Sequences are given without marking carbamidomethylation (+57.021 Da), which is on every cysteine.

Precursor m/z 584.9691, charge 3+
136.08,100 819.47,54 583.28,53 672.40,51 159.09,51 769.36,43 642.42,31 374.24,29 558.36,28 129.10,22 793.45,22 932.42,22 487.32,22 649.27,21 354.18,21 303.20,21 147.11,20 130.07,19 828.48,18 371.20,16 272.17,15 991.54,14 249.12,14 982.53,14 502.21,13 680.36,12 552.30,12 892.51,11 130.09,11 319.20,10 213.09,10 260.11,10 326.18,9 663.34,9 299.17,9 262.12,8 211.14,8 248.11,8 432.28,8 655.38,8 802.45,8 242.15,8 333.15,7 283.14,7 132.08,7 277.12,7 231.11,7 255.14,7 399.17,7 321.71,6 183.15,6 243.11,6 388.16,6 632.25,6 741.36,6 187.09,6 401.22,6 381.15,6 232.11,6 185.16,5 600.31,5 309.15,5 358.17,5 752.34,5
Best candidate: CVQNFLYGEPLITAK (0.99)
Elemental formula: C80H125N19O23S; Calculated monoisotopic mass: 1751.8916 Da; Matched intensity: 29%; Backbone bonds with an ion: 10 of 14; Protein: Peptidase, M16 family (PBR_0432, D8DUF2); Protein positions: 412-426; Precursor neutral mass: 1751.885 Da; Order taken from the database: C1-V2, G8-E9, P10-L11, T13-A14
Matched peaks:
mz,ion
147.11,y1
319.20,y3
432.28,y4
642.42,y6
321.71,y6++
828.48,y8
991.54,y9
260.11,b2
388.16,b3
502.21,b4
649.27,b5
129.10,y1-H2O
130.09,y1-NH3
632.25,b5-NH3
232.11,a2
136.08,imm. Y
Further peaks fit a co-eluting peptide: KAGNPDWYFNALAGVK (3+, m/z 584.30): y3 303.20, b4 371.20, y4 374.24, y5 487.32, y6 558.36, b6 583.28, y7 672.40, b7 769.36, y8 819.47, b8 932.42, y9 982.53

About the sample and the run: Sample source (organism): Segatella baroniae B14. The sample: strain: B14; material: cells; medium: M2-B. Protease used: trypsin. Instrument and fragmentation method: Q Exactive HF, HCD.